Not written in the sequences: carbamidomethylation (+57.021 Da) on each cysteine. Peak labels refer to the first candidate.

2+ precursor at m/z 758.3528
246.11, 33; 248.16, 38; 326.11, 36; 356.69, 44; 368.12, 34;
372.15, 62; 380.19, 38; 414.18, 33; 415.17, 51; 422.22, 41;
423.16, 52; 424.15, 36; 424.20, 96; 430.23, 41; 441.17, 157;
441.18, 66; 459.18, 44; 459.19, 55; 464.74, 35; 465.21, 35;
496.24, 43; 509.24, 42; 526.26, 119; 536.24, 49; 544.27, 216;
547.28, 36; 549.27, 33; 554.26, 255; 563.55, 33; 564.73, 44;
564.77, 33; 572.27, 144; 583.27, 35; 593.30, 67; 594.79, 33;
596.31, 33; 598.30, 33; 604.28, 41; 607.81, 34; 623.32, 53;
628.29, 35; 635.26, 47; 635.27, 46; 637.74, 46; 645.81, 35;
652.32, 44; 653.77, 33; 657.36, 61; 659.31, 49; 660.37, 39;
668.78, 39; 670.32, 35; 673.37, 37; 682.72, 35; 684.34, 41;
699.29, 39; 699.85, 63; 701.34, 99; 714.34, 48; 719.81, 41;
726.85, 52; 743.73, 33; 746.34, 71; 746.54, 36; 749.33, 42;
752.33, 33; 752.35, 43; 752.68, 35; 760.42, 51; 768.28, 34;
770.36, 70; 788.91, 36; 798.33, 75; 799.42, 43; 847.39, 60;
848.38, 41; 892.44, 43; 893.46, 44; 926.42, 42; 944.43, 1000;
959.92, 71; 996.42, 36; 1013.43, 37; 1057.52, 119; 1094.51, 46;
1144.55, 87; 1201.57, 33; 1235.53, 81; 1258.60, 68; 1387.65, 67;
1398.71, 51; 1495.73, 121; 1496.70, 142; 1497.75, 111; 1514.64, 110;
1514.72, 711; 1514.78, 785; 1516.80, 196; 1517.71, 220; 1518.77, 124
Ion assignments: 496.24: y4, 659.31: y5, 746.34: y6, 847.39: y7, 424.20: y7^2+, 944.43: y8, 1057.52: y9, 1144.55: y10, 1201.57: y11, 1258.60: y12, 1387.65: y13, 372.15: b5, 459.19: b6, 572.27: b7, 770.36: b9, 926.42: y8-H2O, 441.17: b6-H2O, 554.26: b7-H2O, 752.35: b9-H2O, 544.27: a7, 749.33: precursor-H2O^2+, 635.27: int(PTSYAD)
Match: AGEGGSIPTSYADYK
Match probability: 0.99
Modified residues: none | Formula: C66H98N16O25 | Calculated monoisotopic mass: 1514.6889 Da | Matched intensity: 34% | Bonds covered: 10 of 14 | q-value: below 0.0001 | Observed mass: 1514.691 Da | Order not shown by the fragments: A1-G2, A12-K15

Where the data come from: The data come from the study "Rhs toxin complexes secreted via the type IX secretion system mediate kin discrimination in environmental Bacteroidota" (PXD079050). Organism of origin: Chryseobacterium nematophagum. Sample conditions: material: culture supernatant (secreted proteins); genotype: wild type; time: overnight culture; extract: TCA precipitation. Cleavage enzyme: trypsin. The instrument was timsTOF HT.